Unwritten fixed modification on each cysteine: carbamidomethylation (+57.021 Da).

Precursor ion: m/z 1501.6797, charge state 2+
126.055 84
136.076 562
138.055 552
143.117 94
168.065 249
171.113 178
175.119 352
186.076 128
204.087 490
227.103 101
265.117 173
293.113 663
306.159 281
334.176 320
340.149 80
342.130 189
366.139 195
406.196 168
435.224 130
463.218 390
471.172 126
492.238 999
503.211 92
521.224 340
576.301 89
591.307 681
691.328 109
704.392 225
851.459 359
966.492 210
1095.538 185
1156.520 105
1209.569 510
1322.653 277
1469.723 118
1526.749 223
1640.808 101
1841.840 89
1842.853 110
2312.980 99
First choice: AVYELDPEDESNNGFINEDFIVWMR
Assignment confidence: confident
Modified residues: none
Chemical formula: C134H192N32O45S
Calculated mass: 3001.3440 Da
Mass error: +0.3 ppm
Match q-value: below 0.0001
Source protein: Cell cycle control protein 50A (Tmem30a, Q8VEK0)
Organism: Mus musculus
Residues the ladder does not order: A1-V2, P7-N13
Ions assigned:
126.055 84 (n/a)
136.076 562 (immonium Y)
138.055 552 (n/a)
143.117 94 (a2)
168.065 249 (n/a)
171.113 178 (b2)
175.119 352 (y1)
186.076 128 (n/a)
204.087 490 (n/a)
227.103 101 (int. PE)
265.117 173 (int. YE-CO)
293.113 663 (int. YE)
306.159 281 (y2)
334.176 320 (b3)
340.149 80 (n/a)
342.130 189 (int. DPE)
366.139 195 (n/a)
406.196 168 (int. YEL)
435.224 130 (a4)
463.218 390 (b4)
471.172 126 (int. PEDE)
492.238 999 (y3)
503.211 92 (n/a)
521.224 340 (int. YELD)
576.301 89 (b5)
591.307 681 (y4)
691.328 109 (b6)
704.392 225 (y5)
851.459 359 (y6)
966.492 210 (y7)
1095.538 185 (y8)
1156.520 105 (y19++)
1209.569 510 (y9)
1322.653 277 (y10)
1469.723 118 (y11)
1526.749 223 (y12)
1640.808 101 (n/a)
1841.840 89 (n/a)
1842.853 110 (n/a)
2312.980 99 (n/a)

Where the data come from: The sample was prepared from Mus musculus. For digestion, trypsin was used.